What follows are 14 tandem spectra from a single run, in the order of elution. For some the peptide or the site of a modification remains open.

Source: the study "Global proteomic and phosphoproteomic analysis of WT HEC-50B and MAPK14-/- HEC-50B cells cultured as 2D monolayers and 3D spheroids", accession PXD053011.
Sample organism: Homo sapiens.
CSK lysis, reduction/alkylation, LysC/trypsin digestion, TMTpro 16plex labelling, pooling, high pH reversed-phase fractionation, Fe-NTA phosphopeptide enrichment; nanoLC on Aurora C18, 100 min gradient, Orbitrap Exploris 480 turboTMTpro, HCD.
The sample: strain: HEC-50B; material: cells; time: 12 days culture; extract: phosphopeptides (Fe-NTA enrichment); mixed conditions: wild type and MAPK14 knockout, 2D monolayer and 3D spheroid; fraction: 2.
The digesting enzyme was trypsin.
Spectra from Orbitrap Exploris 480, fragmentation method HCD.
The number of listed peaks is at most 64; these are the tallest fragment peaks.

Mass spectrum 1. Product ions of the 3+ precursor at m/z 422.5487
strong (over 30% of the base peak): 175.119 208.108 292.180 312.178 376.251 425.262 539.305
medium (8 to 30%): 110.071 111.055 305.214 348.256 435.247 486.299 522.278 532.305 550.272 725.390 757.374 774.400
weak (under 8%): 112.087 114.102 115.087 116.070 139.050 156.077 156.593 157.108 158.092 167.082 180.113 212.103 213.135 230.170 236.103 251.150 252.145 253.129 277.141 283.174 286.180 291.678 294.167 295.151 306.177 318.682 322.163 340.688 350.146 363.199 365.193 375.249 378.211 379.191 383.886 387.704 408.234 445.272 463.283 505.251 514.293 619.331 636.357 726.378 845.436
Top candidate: [+304.2071]-ASS[+79.9663]PNLHR, 95%
Theoretical neutral mass: 1264.6250 Da
Protein's organism: Homo sapiens
Measured neutral mass: 1264.624 Da
Ions assigned: {"110.071": "imm. H", "112.087": "imm. R-NH3", "156.593": "y2++", "157.108": "y1-H2O", "158.092": "y1-NH3", "175.119": "y1", "212.103": "int. PN", "213.135": "y3++", "251.150": "int. LH", "294.167": "y2-H2O", "295.151": "y2-NH3", "305.214": "tag ion", "312.178": "y2", "318.682": "y5++", "348.256": "a1", "365.193": "int. NLH", "376.251": "b1", "408.234": "y3-NH3", "425.262": "y3", "445.272": "b2-H2O", "463.283": "b2", "522.278": "y4-NH3", "532.305": "b3-H3PO4", "539.305": "y4", "619.331": "y5-NH3", "636.357": "y5"}

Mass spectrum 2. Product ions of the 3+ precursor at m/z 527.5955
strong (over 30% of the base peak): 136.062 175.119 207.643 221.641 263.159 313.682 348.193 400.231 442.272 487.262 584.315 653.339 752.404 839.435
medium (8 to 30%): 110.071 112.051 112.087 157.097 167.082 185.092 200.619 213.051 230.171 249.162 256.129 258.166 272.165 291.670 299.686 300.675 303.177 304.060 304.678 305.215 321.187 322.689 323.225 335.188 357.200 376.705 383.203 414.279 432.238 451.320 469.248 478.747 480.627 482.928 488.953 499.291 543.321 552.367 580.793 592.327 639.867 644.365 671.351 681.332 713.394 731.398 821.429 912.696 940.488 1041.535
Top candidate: [+304.2071]-HTTSVS[+79.9663]PSPAGR, 99%
Theoretical neutral mass: 1579.7680 Da
Protein's organism: Homo sapiens
Measured neutral mass: 1579.765 Da
Ions assigned: {"110.071": "imm. H", "112.087": "imm. R-NH3", "157.097": "int. PS-CO", "167.082": "int. PS-H2O", "175.119": "y1", "185.092": "int. PS", "200.619": "y4++", "221.641": "b1++", "256.129": "int. SPA", "263.159": "b2-H2O++", "272.165": "b2++", "303.177": "y3", "305.215": "tag ion", "313.682": "b3-H2O++", "322.689": "b3++", "357.200": "b4-H2O++", "376.705": "y8-H3PO4++", "383.203": "y4-NH3", "400.231": "y4", "414.279": "a1", "442.272": "b1", "469.248": "y5-H2O", "487.262": "y5", "543.321": "b2", "584.315": "y6", "644.365": "b3", "653.339": "y7-H3PO4", "713.394": "b4-H2O", "731.398": "b4", "752.404": "y8-H3PO4", "839.435": "y9-H3PO4", "940.488": "y10-H3PO4", "1041.535": "y11-H3PO4"}

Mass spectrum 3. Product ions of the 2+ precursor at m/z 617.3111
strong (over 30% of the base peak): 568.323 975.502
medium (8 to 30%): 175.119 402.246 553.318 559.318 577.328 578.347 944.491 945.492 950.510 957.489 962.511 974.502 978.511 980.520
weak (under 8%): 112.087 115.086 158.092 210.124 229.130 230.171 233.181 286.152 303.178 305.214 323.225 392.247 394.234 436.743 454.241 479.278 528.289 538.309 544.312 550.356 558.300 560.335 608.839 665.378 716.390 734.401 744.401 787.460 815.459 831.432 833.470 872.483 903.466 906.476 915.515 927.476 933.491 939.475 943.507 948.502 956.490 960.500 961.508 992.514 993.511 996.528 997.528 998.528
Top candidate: [+304.2071]-SSVSS[+79.9663]VGAR, 95%
Theoretical neutral mass: 1232.6087 Da
Measured neutral mass: 1232.608 Da
Ions assigned: {"112.087": "imm. R-NH3", "158.092": "y1-NH3", "175.119": "y1", "229.130": "y2-NH3", "286.152": "y3-NH3", "303.178": "y3", "305.214": "tag ion", "392.247": "b1", "402.246": "y4", "479.278": "b2", "550.356": "a3", "558.300": "y6-H3PO4", "560.335": "b3-H2O", "568.323": "p-H3PO4++", "578.347": "b3", "665.378": "b4", "734.401": "b5-H3PO4", "744.401": "y8-H3PO4", "833.470": "b6-H3PO4"}

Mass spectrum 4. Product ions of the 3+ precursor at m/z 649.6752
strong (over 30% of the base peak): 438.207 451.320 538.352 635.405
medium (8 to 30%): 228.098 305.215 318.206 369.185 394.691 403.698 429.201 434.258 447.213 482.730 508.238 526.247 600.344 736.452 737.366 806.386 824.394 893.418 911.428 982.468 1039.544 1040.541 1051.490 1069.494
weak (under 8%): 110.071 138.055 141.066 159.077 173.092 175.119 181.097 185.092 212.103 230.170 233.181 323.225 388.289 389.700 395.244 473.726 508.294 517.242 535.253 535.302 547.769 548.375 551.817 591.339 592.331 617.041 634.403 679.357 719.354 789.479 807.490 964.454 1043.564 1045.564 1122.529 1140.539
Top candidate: [+304.2071]-ETDSSSASAATPSK[+304.2071], 99%
Theoretical neutral mass: 1946.0090 Da
Protein's organism: Homo sapiens
Measured neutral mass: 1946.004 Da
Ions assigned: {"141.066": "int. SA-H2O", "159.077": "int. SA", "173.092": "int. AT", "185.092": "int. PS", "305.215": "tag ion", "318.206": "y3++", "395.244": "y5-H2O++", "434.258": "b1", "451.320": "y1", "535.302": "b2", "538.352": "y2", "635.405": "y3", "719.354": "b4-H2O", "736.452": "y4", "737.366": "b4", "789.479": "y5-H2O", "806.386": "b5-H2O", "807.490": "y5", "824.394": "b5", "893.418": "b6-H2O", "911.428": "b6", "964.454": "b7-H2O", "982.468": "b7", "1051.490": "b8-H2O", "1069.494": "b8", "1122.529": "b9-H2O", "1140.539": "b9"}

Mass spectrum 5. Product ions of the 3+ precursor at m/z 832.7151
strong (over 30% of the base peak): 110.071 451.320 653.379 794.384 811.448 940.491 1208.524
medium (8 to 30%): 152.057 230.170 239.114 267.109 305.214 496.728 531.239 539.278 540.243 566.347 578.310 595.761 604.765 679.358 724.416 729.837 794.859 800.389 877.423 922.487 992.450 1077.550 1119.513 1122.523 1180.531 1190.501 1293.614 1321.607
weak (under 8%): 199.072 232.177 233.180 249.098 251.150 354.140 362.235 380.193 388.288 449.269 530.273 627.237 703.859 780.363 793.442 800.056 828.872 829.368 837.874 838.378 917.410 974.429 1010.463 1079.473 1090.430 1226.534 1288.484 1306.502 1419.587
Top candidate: [+304.2071]-GSETDT[+79.9663]DSEIHESASDK[+304.2071], 95%
Theoretical neutral mass: 2495.1198 Da
Protein's organism: Homo sapiens
Measured neutral mass: 2495.123 Da
Ions assigned: {"110.071": "imm. H", "239.114": "int. HE-CO", "249.098": "int. HE-H2O", "251.150": "int. IH", "267.109": "int. HE", "305.214": "tag ion", "354.140": "int. HES", "362.235": "b1", "380.193": "int. EIH", "449.269": "b2", "451.320": "y1", "530.273": "y7-H2O++", "539.278": "y7++", "566.347": "y2", "578.310": "b3", "653.379": "y3", "679.358": "b4", "703.859": "y10++", "724.416": "y4", "729.837": "b11-H3PO4++", "793.442": "y5-H2O", "794.384": "b5", "800.056": "p-H3PO4+++", "800.389": "p-H3PO4+++ 13C", "811.448": "y5", "837.874": "b13-H3PO4++", "838.378": "b13-H3PO4++ 13C", "877.423": "b6-H3PO4", "922.487": "y6-H2O", "940.491": "y6", "974.429": "b16-H3PO4++", "992.450": "b7-H3PO4", "1077.550": "y7", "1079.473": "b8-H3PO4", "1090.430": "b7", "1208.524": "b9-H3PO4", "1288.484": "b9-H2O", "1306.502": "b9", "1321.607": "b10-H3PO4", "1419.587": "b10"}

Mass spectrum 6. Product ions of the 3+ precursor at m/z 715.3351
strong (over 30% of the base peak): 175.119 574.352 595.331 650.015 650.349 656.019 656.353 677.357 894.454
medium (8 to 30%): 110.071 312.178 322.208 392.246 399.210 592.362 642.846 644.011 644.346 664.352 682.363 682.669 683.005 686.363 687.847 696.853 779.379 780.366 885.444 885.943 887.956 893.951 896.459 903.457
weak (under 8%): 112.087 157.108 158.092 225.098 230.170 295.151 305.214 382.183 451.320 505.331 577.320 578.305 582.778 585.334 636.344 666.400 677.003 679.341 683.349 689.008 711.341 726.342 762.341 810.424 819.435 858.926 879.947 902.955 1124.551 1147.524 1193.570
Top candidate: [+304.2071]-SLS[+79.9663]PLGGRDDS[+79.9663]PVSHR, 99%
Theoretical neutral mass: 2142.9785 Da
Protein's organism: Homo sapiens
Measured neutral mass: 2142.983 Da
Ions assigned: {"110.071": "imm. H", "112.087": "imm. R-NH3", "157.108": "y1-H2O", "158.092": "y1-NH3", "175.119": "y1", "295.151": "y2-NH3", "305.214": "tag ion", "312.178": "y2", "382.183": "y3-NH3", "392.246": "b1", "399.210": "y3", "505.331": "b2", "574.352": "b3-H3PO4", "577.320": "y5-H2O", "578.305": "y5-NH3", "582.778": "y11-H3PO4++", "585.334": "b9-H3PO4++", "595.331": "y5", "642.846": "b10-H3PO4++", "664.352": "y6-H3PO4", "682.669": "p-H3PO4+++", "683.005": "p-H3PO4+++ 13C", "687.847": "y13-H3PO4++", "726.342": "b11-H3PO4++", "779.379": "y7-H3PO4"}

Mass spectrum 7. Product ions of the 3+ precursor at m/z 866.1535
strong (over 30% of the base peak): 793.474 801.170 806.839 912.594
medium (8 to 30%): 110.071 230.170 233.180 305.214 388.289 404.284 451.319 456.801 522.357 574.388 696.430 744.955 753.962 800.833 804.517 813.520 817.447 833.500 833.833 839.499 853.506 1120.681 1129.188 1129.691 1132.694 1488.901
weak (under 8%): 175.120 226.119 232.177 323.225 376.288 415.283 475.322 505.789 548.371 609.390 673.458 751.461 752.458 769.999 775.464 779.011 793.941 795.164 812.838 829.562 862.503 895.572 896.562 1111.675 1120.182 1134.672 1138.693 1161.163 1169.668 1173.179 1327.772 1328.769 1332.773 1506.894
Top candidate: [+304.2071]-VAVVRT[+79.9663]PPK[+304.2071]S[+79.9663]PSSAK[+304.2071], 99%
Theoretical neutral mass: 2595.4372 Da
Protein's organism: Homo sapiens
Measured neutral mass: 2595.439 Da
Ions assigned: {"305.214": "tag ion", "376.288": "a1", "404.284": "b1", "415.283": "b5++", "451.319": "y1", "456.801": "b6-H3PO4++", "475.322": "b2", "505.789": "b6++", "522.357": "y2", "574.388": "b3", "609.390": "y3", "673.458": "b4", "744.955": "y9-H3PO4++", "769.999": "b9-H3PO4++", "775.464": "y5-H2O", "793.474": "y5", "793.941": "y9++", "829.562": "b5", "833.500": "p-H3PO4+++", "833.833": "p-H3PO4+++ 13C", "853.506": "b10-H3PO4++", "862.503": "y6-H3PO4", "912.594": "b6-H3PO4", "1488.901": "y9-H3PO4"}

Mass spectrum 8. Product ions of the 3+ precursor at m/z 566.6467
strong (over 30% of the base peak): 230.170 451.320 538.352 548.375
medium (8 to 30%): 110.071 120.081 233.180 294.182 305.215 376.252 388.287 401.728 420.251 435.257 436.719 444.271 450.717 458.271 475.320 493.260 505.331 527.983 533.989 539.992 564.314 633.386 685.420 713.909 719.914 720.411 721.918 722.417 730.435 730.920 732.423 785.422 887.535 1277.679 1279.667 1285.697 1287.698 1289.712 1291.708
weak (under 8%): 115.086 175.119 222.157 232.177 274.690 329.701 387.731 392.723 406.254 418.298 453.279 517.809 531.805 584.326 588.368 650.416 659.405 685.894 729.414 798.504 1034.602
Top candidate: [+304.2071]-RGAS[+79.9663]GSIFSK[+304.2071], 90% or [+304.2071]-RGASGS[+79.9663]IFSK[+304.2071], 10%
Positional isomers that this scan does not fully resolve.
Theoretical neutral mass: 1696.9159 Da
Protein's organism: Homo sapiens
Measured neutral mass: 1696.918 Da
Ions assigned, assuming the first: {"120.081": "imm. F", "305.215": "tag ion", "329.701": "b4-H3PO4++", "401.728": "b6-H3PO4++", "450.717": "b6++", "451.320": "y1", "458.271": "b7-H3PO4++", "531.805": "b8-H3PO4++", "533.989": "p-H3PO4+++", "538.352": "y2", "685.420": "y3", "798.504": "y4"}

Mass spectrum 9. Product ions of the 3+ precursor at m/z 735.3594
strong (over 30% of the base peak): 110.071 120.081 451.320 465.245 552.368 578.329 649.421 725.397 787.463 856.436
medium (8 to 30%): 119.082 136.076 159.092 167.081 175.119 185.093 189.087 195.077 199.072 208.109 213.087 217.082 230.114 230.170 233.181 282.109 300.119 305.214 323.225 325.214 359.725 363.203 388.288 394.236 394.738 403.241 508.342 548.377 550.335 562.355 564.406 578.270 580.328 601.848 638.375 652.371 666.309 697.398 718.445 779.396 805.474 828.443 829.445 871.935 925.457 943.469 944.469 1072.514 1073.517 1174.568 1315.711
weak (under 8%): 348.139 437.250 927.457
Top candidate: [+304.2071]-C[+57.0215]IFMSETQSS[+79.9663]PTK[+304.2071], 98%
Theoretical neutral mass: 2203.0551 Da
Protein's organism: Homo sapiens
Measured neutral mass: 2203.056 Da
Ions assigned: {"120.081": "imm. F", "189.087": "int. SE-CO", "199.072": "int. SE-H2O", "217.082": "int. SE", "230.114": "int. TQ", "305.214": "tag ion", "325.214": "y3++", "359.725": "y4-H3PO4++", "403.241": "y5-H3PO4++", "437.250": "a1", "451.320": "y1", "465.245": "b1", "550.335": "a2", "552.368": "y2", "578.329": "b2", "649.421": "y3", "666.309": "y9-NH3++", "697.398": "a3", "718.445": "y4-H3PO4", "725.397": "b3", "805.474": "y5-H3PO4", "828.443": "a4", "856.436": "b4", "925.457": "b5-H2O", "943.469": "b5", "1072.514": "b6", "1073.517": "b6 13C"}

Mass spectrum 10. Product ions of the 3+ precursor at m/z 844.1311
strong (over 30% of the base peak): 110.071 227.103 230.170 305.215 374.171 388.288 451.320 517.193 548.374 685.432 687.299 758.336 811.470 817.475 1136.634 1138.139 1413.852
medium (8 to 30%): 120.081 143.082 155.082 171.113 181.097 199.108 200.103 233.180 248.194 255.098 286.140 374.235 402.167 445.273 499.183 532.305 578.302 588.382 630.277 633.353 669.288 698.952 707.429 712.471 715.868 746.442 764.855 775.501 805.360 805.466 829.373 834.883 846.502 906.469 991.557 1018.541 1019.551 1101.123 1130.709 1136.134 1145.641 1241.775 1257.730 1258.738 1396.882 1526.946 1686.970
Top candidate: [+304.2071]-S[+79.9663]ASTLC[+57.0215]LPSVGAARPQVK[+304.2071], 85% or [+304.2071]-SAS[+79.9663]TLC[+57.0215]LPSVGAARPQVK[+304.2071], 10%
Positional isomers that this scan does not fully resolve.
Theoretical neutral mass: 2529.3635 Da
Measured neutral mass: 2529.371 Da
Ions assigned, assuming the first: {"200.103": "int. GAA", "305.215": "tag ion", "445.273": "b2-H3PO4", "451.320": "y1", "532.305": "b3-H3PO4", "630.277": "b3", "633.353": "b4-H3PO4", "707.429": "y11++", "746.442": "b5-H3PO4", "775.501": "y4", "811.470": "p-H3PO4+++", "906.469": "b6-H3PO4", "1019.551": "b7-H3PO4", "1130.709": "y8", "1413.852": "y11", "1526.946": "y12", "1686.970": "y13"}

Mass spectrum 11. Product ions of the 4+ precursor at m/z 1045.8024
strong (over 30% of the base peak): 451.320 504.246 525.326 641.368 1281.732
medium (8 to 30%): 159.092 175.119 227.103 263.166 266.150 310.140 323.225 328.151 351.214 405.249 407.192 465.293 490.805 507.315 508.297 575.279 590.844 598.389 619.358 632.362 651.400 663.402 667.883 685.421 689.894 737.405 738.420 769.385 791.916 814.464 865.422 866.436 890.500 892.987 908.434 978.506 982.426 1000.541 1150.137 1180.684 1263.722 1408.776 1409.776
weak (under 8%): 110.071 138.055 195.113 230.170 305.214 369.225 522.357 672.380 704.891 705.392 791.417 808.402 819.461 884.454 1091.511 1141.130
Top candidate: [+304.2071]-K[+304.2071]QDAETPPPPDPPAPETLLAPPPLPST[+79.9663]PDPPRR, 50% or [+304.2071]-K[+304.2071]QDAETPPPPDPPAPETLLAPPPLPS[+79.9663]TPDPPRR, 35%
Positional isomers that this scan does not fully resolve.
Protein's organism: Homo sapiens
Measured neutral mass: 4179.180 Da
Ions assigned, assuming the first: {"175.119": "y1", "263.166": "y4++", "266.150": "int. PPA", "305.214": "tag ion", "310.140": "int. PPD", "328.151": "int. ETP", "351.214": "int. PPR", "405.249": "int. PPPL", "407.192": "int. PPPD", "490.805": "b3++", "504.246": "int. PPPPD", "507.315": "y4-H2O", "508.297": "y4-NH3", "525.326": "y4", "575.279": "int. PPDPPA", "590.844": "b5++", "632.362": "b6-H2O++", "641.368": "b6++", "689.894": "b7++", "704.891": "y13-H3PO4++", "705.392": "y13-H3PO4++ 13C", "737.405": "y6", "738.420": "b8++", "892.987": "b11++", "1180.684": "b5", "1263.722": "b6-H2O", "1281.732": "b6", "1408.776": "y13-H3PO4", "1409.776": "y13-H3PO4 13C"}

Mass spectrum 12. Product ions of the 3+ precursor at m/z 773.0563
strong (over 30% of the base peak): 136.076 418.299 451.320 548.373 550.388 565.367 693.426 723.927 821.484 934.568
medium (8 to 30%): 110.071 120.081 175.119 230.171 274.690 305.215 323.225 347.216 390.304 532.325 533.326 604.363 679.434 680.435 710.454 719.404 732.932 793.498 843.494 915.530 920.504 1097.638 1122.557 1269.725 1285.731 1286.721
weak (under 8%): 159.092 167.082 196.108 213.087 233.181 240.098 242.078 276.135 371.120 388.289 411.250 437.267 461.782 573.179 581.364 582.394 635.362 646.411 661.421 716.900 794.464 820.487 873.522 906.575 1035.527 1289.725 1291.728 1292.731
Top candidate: [+304.2071]-LFQQIYSDGS[+79.9663]DEVK[+304.2071], 95%
Theoretical neutral mass: 2316.1536 Da
Protein's organism: Homo sapiens
Measured neutral mass: 2316.147 Da
Ions assigned: {"120.081": "imm. F", "136.076": "imm. Y", "276.135": "int. FQ", "305.215": "tag ion", "390.304": "a1", "418.299": "b1", "451.320": "y1", "550.388": "y2", "565.367": "b2", "661.421": "y3-H2O", "679.434": "y3", "693.426": "b3", "794.464": "y4", "821.484": "b4", "906.575": "a5", "920.504": "y6-H3PO4", "934.568": "b5", "1035.527": "y7-H3PO4", "1097.638": "b6", "1122.557": "y8-H3PO4"}

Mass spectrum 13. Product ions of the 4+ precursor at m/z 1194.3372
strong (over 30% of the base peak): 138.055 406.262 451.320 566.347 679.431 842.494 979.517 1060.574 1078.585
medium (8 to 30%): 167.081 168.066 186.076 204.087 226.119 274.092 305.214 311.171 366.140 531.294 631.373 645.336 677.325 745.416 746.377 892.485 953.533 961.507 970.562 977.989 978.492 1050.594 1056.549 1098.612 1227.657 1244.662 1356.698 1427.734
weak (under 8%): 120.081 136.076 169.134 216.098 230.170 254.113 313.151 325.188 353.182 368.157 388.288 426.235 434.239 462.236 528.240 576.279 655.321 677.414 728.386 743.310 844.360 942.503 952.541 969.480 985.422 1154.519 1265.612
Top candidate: [+304.2071]-TPQNFSVPS[+79.9663]PGPLNTPVNPSSVMSPAGSSQAEEQQYLDK[+304.2071], 50% or [+304.2071]-TPQNFSVPSPGPLNT[+79.9663]PVNPSSVMSPAGSSQAEEQQYLDK[+304.2071], 15% or [+304.2071]-TPQNFSVPSPGPLNTPVNPSSVMS[+79.9663]PAGSSQAEEQQYLDK[+304.2071], 15% or none of these, 20%
Positional isomers that this scan does not fully resolve.
Measured neutral mass: 4773.320 Da
Ions assigned, assuming the first: {"120.081": "imm. F", "136.076": "imm. Y", "216.098": "int. NT", "226.119": "int. PQ", "305.214": "tag ion", "311.171": "int. PVN", "313.151": "int. NTP", "325.188": "int. PLN", "406.262": "b1", "426.235": "int. PLNT", "451.320": "y1", "528.240": "int. PAGSSQ", "566.347": "y2", "631.373": "b3", "679.431": "y3", "728.386": "b4-NH3", "745.416": "b4", "842.494": "y4", "892.485": "b5", "952.541": "y5-H2O", "953.533": "y5-NH3", "961.507": "b6-H2O", "969.480": "y15-NH3++", "970.562": "y5", "977.989": "y15++", "978.492": "y15++ 13C", "979.517": "b6", "1050.594": "a7", "1060.574": "b7-H2O", "1078.585": "b7", "1098.612": "y6", "1227.657": "y7", "1244.662": "b9-H3PO4", "1356.698": "y8", "1427.734": "y9"}

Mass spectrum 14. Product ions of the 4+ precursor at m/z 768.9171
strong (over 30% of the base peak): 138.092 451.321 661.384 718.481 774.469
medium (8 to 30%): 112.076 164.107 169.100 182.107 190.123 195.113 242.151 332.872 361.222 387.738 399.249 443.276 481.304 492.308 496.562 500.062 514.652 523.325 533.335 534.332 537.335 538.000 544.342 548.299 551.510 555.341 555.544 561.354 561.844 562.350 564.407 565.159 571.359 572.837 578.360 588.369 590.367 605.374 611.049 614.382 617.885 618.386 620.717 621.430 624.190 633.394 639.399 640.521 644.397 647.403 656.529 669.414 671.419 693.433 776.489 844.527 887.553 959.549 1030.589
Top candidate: [+304.2071]-ENLILQETSVIESLAADGS[+79.9663]PGLK[+304.2071], 99%
Theoretical neutral mass: 3071.6289 Da
Protein's organism: Homo sapiens
Measured neutral mass: 3071.639 Da
Ions assigned: {"451.321": "y1", "548.299": "b2", "564.407": "y2", "621.430": "y3", "633.394": "a3", "661.384": "b3", "718.481": "y4", "774.469": "b4", "844.527": "y6-H3PO4", "887.553": "b5", "959.549": "y7-H3PO4", "1030.589": "y8-H3PO4"}